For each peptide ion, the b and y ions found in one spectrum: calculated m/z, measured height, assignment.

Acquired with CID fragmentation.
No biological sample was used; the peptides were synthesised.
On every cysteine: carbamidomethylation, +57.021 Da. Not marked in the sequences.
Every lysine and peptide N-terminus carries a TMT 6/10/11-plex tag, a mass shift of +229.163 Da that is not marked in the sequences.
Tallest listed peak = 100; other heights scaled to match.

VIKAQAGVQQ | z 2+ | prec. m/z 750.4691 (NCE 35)
275.135 1 y2
329.239 5 b1
442.323 3 b2
499.842 13 b5^2
502.262 1 y5
535.360 13 b6^2
563.871 26 b7^2
613.405 41 b8^2
630.321 1 y6
677.435 100 b9^2
701.358 5 y7
799.581 7 b3
870.618 5 b4
998.676 8 b5
1058.616 5 y8
1069.713 6 b6
1126.735 4 b7
1171.700 5 y9
1225.803 11 b8
1353.862 1 b9

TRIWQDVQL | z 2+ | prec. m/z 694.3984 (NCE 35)
260.160 1 y2
457.774 5 b5^2
487.319 2 b2
515.288 100 b6^2
564.822 14 b7^2
600.403 2 b3
628.851 50 b8^2
786.482 2 b4
914.541 3 b5
1029.568 9 b6
1128.636 12 b7

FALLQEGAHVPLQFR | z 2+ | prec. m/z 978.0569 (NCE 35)
322.187 2 y2
377.239 12 b1
448.276 23 b2
450.246 2 y3
561.360 26 b3
563.330 2 y4
577.309 1 y10^2
598.835 3 b9^2
648.369 2 b10^2
660.383 100 y5
674.444 23 b4
759.451 21 y6
789.941 4 y14^2
802.502 23 b5
817.467 2 b13^2
891.001 3 b14^2
896.510 20 y7
931.545 29 b6
967.547 6 y8
988.567 7 b7
1024.569 36 y9
1059.604 25 b8
1153.611 19 y10
1196.662 49 b9
1281.670 24 y11
1295.731 55 b10
1394.754 18 y12
1505.868 2 b12
1507.838 7 y13
1578.875 8 y14
1633.926 2 b13
1780.995 3 b14

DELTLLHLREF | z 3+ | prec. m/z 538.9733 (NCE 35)
295.129 11 y2
345.197 4 b1
351.190 62 y5^2
407.732 16 y6^2
451.230 22 y3
464.274 42 y7^2
474.240 7 b2
514.798 16 y8^2
526.303 29 b7^2
564.314 96 y4
571.340 11 y9^2
582.845 20 b8^2
587.324 18 b3
660.896 24 b9^2
688.371 18 b4
701.373 100 y5
725.417 13 b10^2
801.456 53 b5
814.457 38 y6
914.540 20 b6
927.541 4 y7

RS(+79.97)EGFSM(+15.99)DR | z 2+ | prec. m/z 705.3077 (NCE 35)
262.610 3 y4^2
290.146 3 y2
364.655 1 y6^2
370.171 1 b4^2
386.271 26 b1
429.177 1 y7^2
437.181 5 y3
487.221 4 b6^2
512.676 2 y8^2
524.213 5 y4
553.270 2 b2
560.738 6 b7^2
618.252 8 b8^2
671.282 11 y5
682.312 21 b3
728.303 32 y6
739.334 4 b4
857.346 11 y7
886.402 6 b5
973.434 1 b6
1024.344 12 y8
1120.470 5 b7
1235.496 100 b8

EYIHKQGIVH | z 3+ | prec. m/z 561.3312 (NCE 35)
359.213 2 b1
368.229 1 y3
386.713 1 b4^2
425.251 4 y4
455.787 4 y6^2
522.276 4 b2
524.317 100 y7^2
565.342 7 b5^2
629.371 17 b6^2
635.360 6 b3
657.882 20 b7^2
662.390 1 y9^2
763.958 11 b9^2
772.419 5 b4

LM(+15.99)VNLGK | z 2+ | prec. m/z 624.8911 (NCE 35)
343.254 97 b1
376.276 26 y1
433.297 100 y2
490.290 44 b2
546.381 51 y3
589.358 28 b3
660.424 95 y4
703.401 22 b4
759.493 68 y5
816.485 31 b5
873.507 10 b6
906.528 46 y6

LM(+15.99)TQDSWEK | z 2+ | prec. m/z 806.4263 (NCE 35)
343.254 17 b1
376.276 26 y1
490.290 4 b2
505.318 9 y2
691.398 9 y3
719.396 4 b4
778.430 100 y4
834.423 48 b5
893.457 13 y5
1021.515 9 y6
1122.563 17 y7
1236.577 13 b8
1269.598 9 y8

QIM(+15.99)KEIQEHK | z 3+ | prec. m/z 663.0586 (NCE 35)
376.276 1 y1
513.335 2 y2
552.828 2 b5^2
609.370 4 b6^2
642.377 100 y3
737.921 2 b8^2
806.450 1 b9^2
815.474 1 y9^2
883.520 3 y5